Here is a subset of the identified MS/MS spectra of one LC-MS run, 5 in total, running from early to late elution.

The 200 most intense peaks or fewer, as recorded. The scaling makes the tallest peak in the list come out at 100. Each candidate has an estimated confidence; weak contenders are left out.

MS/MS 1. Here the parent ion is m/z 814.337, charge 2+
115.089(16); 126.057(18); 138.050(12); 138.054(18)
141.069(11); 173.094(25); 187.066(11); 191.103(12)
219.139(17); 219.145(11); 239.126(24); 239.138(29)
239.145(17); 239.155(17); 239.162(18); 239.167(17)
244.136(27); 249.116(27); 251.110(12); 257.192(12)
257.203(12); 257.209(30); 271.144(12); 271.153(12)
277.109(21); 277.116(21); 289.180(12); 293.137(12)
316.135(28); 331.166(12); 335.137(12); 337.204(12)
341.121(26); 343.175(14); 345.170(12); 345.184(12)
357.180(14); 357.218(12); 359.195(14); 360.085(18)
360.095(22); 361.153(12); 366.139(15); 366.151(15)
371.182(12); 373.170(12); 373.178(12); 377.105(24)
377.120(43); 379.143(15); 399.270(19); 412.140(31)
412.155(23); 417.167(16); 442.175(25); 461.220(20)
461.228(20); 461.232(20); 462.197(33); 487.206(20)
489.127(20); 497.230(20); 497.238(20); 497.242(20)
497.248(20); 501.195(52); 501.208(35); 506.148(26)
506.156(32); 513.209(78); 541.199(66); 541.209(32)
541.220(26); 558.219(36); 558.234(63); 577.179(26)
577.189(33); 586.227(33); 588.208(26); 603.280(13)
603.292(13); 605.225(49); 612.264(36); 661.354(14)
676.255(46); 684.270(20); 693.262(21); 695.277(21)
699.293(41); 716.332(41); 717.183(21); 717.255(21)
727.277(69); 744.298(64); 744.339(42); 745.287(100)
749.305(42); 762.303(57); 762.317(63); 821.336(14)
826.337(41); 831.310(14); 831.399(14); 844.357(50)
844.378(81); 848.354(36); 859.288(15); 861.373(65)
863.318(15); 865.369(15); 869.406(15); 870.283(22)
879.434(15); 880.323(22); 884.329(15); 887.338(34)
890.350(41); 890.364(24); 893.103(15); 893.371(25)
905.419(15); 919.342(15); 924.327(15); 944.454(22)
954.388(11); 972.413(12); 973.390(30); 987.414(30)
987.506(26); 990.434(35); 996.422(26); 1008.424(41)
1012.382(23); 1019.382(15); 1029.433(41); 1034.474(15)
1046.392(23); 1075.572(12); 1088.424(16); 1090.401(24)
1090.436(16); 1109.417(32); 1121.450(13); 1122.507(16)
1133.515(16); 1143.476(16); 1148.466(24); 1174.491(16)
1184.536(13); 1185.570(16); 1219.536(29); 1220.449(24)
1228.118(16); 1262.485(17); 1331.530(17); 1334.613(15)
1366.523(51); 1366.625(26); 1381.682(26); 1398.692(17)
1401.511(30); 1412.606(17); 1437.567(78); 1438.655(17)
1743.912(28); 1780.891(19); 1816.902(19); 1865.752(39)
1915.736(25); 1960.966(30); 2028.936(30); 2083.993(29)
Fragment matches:
b7-NH3+: 745.29
b13+: 1437.57
b8+: 861.37
b7-H2O+: 744.30
b6-H2O+: 558.23
b7+: 762.32
b12+: 1366.52
b8-NH3+: 844.36
b9+: 1008.42
y8-H2O+: 848.35
b5-H2O+: 501.21
b4+: 462.20
internal M[+15.9949]NDE: 506.16
y2-H2O+: 173.09
b11-NH3+: 1220.45
y11-H2O+: 1148.47
b2+: 277.12
y12-H2O+: 1262.49
internal GWV: 343.18
y2+: 191.10
y4-H2O+: 373.17
internal VM[+15.9949]N: 361.15
Call: EFANGGWVM[+15.9949]NDEAAT (99%)
Molecular formula: C69H98N18O26S
Bonds covered: 7 of 14
Source protein: Lysosomal alpha-mannosidase (MAN2B1, O00754)
Order taken from the database: E1-F2, A3-N4, G5-W7, N10-E12, A14-T15

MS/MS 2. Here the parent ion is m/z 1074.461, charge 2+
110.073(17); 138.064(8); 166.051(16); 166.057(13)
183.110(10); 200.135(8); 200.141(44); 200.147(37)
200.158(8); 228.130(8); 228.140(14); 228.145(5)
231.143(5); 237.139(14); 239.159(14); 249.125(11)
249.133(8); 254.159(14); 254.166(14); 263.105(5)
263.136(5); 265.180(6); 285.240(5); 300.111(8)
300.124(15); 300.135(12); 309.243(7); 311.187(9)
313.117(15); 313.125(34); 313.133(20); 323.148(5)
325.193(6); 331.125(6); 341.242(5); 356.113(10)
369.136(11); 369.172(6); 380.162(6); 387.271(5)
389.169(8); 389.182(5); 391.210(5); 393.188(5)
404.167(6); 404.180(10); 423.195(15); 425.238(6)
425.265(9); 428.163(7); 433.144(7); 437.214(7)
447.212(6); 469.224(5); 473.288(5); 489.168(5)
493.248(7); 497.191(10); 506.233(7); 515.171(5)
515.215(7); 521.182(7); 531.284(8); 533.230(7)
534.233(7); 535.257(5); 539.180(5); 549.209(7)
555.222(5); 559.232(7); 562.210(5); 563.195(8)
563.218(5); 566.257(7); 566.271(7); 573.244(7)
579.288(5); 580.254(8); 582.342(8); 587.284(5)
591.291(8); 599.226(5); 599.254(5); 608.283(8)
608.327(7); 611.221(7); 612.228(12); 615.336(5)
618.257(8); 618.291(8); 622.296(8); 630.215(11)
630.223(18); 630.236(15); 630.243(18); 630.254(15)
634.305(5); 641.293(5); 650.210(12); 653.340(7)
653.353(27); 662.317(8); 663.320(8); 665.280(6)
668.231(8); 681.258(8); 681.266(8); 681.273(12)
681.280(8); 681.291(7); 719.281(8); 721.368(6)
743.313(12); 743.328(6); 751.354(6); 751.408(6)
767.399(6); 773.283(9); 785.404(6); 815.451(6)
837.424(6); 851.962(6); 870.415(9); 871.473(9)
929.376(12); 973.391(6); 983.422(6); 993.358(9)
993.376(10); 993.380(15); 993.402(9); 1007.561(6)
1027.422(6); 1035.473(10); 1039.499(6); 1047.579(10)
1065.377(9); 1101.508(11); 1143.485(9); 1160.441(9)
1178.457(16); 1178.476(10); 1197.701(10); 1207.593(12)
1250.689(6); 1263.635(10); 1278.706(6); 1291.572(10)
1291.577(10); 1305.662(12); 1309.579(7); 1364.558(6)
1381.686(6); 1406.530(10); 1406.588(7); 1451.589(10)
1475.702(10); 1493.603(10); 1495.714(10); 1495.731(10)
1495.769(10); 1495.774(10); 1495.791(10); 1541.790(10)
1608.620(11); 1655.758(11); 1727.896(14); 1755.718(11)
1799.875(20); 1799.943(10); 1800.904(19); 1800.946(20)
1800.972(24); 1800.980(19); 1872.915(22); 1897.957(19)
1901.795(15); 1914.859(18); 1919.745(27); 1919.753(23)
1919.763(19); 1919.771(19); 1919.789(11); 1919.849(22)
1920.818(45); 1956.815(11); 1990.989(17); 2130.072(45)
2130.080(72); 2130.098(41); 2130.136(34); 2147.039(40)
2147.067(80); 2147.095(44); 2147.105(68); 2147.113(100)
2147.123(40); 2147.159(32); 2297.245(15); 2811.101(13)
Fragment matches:
y17+: 1920.82
a2+: 200.14
y2+: 313.13
imm H: 110.07
y1+: 166.05
b2+: 228.14
y2-CH4SO+: 249.13
y10+: 1178.48
y11+: 1291.57
y8+: 993.40
y5-H2O+: 668.23
y12+: 1406.59
b18-NH3++: 983.42
b3+: 325.19
y4-H2O+: 539.18
Call: NLPSDSQDLGQHGLEEDFM[+15.9949] (90%)
Molecular formula: C89H134N24O36S
Bonds covered: 8 of 18
Source protein: Serglycin (SRGN, P10124)
Order taken from the database: N1-L2, S4-Q7, G10-Q11, H12-D17

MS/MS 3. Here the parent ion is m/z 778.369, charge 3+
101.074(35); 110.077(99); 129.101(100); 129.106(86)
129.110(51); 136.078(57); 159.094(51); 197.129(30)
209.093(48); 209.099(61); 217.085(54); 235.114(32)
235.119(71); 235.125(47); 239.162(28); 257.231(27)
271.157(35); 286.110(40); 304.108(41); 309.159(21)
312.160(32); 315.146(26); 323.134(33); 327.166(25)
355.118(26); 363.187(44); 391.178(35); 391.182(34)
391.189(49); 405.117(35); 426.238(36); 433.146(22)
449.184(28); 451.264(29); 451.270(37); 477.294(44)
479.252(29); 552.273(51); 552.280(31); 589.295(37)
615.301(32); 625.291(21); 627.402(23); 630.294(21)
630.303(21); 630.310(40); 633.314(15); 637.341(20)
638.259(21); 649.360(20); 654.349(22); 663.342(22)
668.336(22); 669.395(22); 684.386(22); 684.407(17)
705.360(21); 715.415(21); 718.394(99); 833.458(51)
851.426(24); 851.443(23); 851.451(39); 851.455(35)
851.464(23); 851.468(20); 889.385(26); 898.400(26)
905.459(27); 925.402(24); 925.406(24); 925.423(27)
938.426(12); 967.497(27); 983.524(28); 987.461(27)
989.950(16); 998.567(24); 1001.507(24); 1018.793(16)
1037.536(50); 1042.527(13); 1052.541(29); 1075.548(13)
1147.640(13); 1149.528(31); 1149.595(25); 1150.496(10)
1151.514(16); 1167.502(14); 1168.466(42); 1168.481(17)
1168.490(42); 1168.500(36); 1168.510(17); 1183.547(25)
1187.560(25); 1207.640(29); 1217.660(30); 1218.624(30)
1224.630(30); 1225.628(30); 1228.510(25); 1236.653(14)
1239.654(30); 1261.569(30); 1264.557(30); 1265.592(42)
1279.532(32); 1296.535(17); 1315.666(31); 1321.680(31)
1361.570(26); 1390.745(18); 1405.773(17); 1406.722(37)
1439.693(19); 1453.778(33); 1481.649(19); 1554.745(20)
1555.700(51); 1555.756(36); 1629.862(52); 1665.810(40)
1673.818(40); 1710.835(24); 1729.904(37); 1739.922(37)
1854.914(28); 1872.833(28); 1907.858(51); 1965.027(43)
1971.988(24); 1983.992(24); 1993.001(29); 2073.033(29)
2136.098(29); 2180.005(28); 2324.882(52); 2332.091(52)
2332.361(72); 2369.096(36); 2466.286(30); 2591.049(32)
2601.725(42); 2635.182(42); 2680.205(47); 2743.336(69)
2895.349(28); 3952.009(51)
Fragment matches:
b2+: 235.12
imm Y: 136.08
b8-H2O+: 833.46
imm W: 159.09
b9+: 1037.54
b13-NH3+ isotope: 1555.76
b8++: 426.24
y9+: 1168.50
b8+: 851.46
y3+: 391.18
y5-H2O+: 615.30
y10-NH3+: 1279.53
y7+: 925.42
b13-NH3+: 1554.75
b6+: 637.34
y10+: 1296.54
y5+: 633.31
y9-H2O+: 1150.50
Call: HPSTLTLTWQDQYEELKDE (90%)
Molecular formula: C103H153N25O37
Bonds covered: 8 of 18
Source protein: Interleukin-21 receptor (IL21R, Q9HBE5)
Order taken from the database: H1-P2, S3-T6, L7-T8, D11-Q12, Y13-E14, E15-L16, K17-E19

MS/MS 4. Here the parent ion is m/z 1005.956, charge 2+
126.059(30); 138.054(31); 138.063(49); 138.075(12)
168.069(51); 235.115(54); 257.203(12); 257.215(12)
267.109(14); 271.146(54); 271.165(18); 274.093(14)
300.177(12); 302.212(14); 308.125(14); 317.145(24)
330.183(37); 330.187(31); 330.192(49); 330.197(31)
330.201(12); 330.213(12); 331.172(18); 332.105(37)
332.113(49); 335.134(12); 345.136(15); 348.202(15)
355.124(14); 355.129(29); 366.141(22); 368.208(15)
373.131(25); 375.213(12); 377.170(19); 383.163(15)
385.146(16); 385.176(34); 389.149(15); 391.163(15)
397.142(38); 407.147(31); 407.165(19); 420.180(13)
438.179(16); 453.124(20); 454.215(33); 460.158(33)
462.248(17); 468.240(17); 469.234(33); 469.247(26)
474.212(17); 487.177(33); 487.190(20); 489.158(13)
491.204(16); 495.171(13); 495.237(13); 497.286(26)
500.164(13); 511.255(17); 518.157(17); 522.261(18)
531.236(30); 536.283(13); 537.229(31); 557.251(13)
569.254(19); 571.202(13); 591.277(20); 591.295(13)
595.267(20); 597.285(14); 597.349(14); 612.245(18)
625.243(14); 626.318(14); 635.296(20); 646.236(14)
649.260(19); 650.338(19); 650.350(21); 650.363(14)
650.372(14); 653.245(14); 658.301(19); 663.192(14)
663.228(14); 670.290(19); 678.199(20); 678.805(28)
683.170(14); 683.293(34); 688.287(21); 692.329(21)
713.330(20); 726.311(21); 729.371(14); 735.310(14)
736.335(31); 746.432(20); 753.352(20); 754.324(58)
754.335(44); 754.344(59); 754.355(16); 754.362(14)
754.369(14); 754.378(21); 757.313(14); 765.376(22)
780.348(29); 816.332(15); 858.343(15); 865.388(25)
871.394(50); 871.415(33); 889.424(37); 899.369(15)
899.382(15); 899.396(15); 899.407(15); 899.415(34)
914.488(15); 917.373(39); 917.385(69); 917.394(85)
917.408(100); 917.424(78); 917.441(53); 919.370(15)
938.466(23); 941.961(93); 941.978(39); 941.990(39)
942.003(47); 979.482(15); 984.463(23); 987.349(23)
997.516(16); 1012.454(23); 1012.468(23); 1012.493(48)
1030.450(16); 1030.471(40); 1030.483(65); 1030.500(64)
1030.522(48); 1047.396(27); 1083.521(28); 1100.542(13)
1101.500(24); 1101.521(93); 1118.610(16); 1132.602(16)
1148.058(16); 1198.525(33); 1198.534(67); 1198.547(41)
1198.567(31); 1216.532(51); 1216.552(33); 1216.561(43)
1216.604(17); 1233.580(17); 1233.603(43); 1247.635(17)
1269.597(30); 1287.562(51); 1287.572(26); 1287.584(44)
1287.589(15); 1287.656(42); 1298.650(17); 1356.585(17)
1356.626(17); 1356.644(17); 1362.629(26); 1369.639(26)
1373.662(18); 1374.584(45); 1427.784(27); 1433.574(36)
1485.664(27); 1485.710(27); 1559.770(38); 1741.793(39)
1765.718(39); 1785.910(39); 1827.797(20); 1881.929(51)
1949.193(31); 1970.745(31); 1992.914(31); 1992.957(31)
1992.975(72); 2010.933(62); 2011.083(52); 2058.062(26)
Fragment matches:
b7+: 917.41
b9+: 1101.52
b8+: 1030.50
b6+: 754.34
b2+: 235.12
b3-H2O+: 330.19
b8-H2O+: 1012.49
b11+: 1287.58
b10+: 1216.56
b10-H2O+: 1198.55
b7-H2O+: 899.42
b6-H2O+: 736.34
b11-H2O+: 1269.60
b12-H2O++: 678.81
b9-H2O+: 1083.52
b13-H2O+: 1485.66
b5+: 591.28
b11-H2O++: 635.30
b16-H2O+: 1827.80
b12-H2O+: 1356.63
b4+: 462.25
y4-NH3+: 491.20
b3+: 348.20
Call: HPINEYYIADASEDQVF (90%)
Molecular formula: C91H127N21O31
Bonds covered: 10 of 16
Source protein: Sortilin-related receptor (SORL1, Q92673)
Order taken from the database: H1-P2, S12-F17

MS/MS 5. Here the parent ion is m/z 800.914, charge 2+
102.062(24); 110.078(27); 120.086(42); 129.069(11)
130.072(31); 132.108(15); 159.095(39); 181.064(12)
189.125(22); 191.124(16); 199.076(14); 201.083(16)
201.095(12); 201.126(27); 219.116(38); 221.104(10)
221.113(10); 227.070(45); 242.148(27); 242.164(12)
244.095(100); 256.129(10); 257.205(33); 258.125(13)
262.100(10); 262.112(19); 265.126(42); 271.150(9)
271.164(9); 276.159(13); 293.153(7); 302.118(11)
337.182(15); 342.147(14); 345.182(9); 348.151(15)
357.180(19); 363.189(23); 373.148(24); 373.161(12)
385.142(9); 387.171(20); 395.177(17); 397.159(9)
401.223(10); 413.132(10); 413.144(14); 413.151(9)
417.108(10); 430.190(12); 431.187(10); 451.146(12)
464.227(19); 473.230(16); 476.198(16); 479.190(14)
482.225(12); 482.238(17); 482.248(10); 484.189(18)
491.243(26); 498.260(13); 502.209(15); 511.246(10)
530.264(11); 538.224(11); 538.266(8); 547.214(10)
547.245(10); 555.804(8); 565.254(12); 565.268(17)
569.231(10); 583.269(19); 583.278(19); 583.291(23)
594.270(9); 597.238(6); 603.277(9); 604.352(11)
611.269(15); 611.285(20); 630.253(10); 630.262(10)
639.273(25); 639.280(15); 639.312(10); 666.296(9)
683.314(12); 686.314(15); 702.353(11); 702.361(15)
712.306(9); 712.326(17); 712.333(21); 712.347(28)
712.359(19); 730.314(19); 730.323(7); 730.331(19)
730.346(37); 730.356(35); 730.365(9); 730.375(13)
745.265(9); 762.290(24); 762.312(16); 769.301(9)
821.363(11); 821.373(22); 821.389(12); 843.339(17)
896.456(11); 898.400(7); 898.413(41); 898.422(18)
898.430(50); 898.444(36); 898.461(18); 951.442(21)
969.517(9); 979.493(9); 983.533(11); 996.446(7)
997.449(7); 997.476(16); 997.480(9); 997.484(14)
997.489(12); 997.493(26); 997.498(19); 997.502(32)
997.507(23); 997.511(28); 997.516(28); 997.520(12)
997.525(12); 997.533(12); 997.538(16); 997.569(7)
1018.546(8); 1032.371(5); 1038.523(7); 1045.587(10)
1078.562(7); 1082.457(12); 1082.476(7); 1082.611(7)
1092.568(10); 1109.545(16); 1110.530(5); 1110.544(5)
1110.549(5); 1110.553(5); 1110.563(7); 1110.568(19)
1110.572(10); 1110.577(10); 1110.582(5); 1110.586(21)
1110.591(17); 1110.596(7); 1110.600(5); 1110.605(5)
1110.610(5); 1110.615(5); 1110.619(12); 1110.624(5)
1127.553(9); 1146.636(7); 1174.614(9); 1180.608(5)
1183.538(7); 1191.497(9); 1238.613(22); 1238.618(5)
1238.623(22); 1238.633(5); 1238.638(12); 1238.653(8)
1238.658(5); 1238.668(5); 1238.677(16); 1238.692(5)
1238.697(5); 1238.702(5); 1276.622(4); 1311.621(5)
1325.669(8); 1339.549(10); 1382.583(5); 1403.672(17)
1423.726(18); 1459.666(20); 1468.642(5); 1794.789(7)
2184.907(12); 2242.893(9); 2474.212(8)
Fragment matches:
b9+: 898.44
b7+: 730.36
b10+: 997.51
b7-H2O+: 712.35
y5+: 491.24
y4+: 363.19
y2+: 189.13
b5-H2O+: 464.23
b6+: 583.28
b5+: 482.24
b6-H2O+: 565.27
b11+: 1110.59
y5-H2O+: 473.23
a7+: 702.36
y3+: 276.16
b12+: 1238.64
b11-H2O+: 1092.57
b10-H2O+: 979.49
a10+: 969.52
b4+: 345.18
b11++: 555.80
y10+: 1018.55
b13+: 1325.67
Call: TSGVHTFPAVLQSSGL (99%)
Molecular formula: C71H113N19O23
Bonds covered: 10 of 15
Order taken from the database: T1-V4, P8-A9, G15-L16

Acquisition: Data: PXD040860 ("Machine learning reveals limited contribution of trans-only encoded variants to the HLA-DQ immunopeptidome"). The sample under study is from Homo sapiens. Sample conditions: run type: fraction series; strain: IHW09084; material: HLA-homozygous B lymphoblastoid cells; medium: RPMI with 15% fetal bovine serum and sodium pyruvate; extract: HLA-DQ-bound peptides (SPVL3 antibody affinity eluate); fraction: RP-HPLC fraction 23. Enzyme field: none; sample not digested. The peptides were measured on TripleTOF 5600.